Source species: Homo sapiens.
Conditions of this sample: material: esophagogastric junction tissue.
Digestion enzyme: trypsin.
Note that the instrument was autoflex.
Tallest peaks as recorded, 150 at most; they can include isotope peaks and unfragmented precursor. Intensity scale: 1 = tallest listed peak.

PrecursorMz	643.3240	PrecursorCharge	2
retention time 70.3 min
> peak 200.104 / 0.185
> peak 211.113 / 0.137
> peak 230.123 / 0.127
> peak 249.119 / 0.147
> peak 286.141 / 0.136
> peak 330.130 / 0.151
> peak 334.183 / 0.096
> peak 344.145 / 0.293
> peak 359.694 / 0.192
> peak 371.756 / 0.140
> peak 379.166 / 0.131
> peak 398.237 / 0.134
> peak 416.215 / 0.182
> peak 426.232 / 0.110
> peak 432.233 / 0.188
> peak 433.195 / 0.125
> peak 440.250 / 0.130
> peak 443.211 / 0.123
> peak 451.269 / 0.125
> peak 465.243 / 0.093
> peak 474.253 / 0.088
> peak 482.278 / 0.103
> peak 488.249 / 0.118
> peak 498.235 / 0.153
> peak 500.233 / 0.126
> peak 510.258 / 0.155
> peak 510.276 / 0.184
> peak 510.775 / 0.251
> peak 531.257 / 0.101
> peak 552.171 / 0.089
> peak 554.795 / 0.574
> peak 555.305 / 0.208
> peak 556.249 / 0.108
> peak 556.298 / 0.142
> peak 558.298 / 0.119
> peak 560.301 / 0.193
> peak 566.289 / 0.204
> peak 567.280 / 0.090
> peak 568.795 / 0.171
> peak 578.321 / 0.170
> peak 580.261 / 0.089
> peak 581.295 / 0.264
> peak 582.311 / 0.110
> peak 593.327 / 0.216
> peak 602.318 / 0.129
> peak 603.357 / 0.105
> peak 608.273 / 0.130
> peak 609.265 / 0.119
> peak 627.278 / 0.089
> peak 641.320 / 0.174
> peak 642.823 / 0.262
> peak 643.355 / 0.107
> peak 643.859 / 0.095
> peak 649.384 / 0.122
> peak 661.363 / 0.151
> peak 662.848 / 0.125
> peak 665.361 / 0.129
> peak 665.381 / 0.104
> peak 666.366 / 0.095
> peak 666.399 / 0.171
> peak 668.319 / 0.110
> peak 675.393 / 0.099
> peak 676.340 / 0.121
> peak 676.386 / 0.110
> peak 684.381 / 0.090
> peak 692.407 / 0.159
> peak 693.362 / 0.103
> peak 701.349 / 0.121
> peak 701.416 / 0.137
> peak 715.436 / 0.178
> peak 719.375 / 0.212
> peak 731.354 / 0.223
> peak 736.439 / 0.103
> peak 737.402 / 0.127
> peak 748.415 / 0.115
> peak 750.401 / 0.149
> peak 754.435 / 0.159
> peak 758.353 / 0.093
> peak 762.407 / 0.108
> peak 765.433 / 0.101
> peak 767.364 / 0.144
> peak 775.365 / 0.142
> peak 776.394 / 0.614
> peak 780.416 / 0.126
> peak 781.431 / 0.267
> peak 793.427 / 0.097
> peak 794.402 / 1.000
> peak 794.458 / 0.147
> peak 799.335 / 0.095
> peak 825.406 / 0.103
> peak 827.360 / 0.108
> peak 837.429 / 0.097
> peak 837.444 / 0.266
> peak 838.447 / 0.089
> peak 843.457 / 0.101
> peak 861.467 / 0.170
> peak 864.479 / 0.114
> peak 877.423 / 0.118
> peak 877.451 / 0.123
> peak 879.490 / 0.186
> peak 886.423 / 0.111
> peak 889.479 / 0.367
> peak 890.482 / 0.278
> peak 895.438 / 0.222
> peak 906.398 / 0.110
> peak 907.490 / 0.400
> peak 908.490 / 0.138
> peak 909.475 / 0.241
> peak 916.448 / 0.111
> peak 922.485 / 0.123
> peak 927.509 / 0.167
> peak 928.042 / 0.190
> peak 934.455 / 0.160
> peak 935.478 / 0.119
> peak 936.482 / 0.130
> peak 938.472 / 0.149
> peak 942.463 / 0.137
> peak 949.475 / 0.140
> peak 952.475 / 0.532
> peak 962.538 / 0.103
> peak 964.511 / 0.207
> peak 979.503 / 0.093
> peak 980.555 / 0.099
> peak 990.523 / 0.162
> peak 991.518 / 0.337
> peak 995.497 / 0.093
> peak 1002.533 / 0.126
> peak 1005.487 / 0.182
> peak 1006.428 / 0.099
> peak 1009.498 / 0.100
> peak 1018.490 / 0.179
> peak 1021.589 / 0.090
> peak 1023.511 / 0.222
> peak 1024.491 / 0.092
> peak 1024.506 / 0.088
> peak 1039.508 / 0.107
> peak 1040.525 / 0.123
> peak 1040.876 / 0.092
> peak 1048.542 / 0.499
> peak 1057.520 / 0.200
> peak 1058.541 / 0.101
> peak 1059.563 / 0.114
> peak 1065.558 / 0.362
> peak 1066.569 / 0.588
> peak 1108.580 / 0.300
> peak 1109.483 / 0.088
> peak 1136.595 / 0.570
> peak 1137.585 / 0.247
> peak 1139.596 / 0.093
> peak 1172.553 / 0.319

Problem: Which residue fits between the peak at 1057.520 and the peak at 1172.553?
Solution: Between the peaks lies a gap of 115.033, matching aspartate (D), for which the residue mass is 115.027.

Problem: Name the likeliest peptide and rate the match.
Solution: IDDVLHTLTGAM (confidence 99%)

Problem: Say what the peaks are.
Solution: y4 at 379.166 | y10 at 1057.520 | y11 at 1172.553 | b3 at 344.145 | b4 at 443.211 | b5 at 556.298 | b6 at 693.362 | b7 at 794.402 | b8 at 907.490 | b10 at 1065.558 | b11 at 1136.595 | b11(2+) at 568.795 | y10-H2O at 1039.508 | b7-H2O at 776.394 | b8-H2O at 889.479 | b9-H2O at 990.523 | a6 at 665.361 | a8 at 879.490 | int(DDV) at 330.130 | int(VLHT) at 451.269 | int(DVLH) at 465.243 | a6 iso1 at 666.366 | b8-H2O iso1 at 890.482 | b8 iso1 at 908.490

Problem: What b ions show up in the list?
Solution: b3, b4, b5, b6, b7, b8, b10 and b11.